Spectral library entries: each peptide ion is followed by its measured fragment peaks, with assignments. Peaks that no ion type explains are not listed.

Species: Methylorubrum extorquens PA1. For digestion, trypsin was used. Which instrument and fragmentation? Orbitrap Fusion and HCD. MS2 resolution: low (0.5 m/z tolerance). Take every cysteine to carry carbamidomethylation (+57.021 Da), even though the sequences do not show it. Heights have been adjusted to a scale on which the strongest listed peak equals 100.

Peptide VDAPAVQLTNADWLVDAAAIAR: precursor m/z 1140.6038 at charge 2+
268.27(36) [b3-H2O] 355.22(62) [a4] 430.45(39) [y4] 454.18(75) [b5] 501.41(46) [y5] 535.44(39) [b6-H2O]
554.31(35) [y6-H2O] 572.44(100) [y6] 653.48(41) [a7] 681.27(44) [b7] 687.45(45) [y7] 855.52(34) [y16-H2O++]
998.11(30) [y19++] 1085.70(44) [y10] 1131.33(77) [precursor-H2O++] 1385.89(40) [y13] 1486.77(53) [y14]
Probability correct: 99%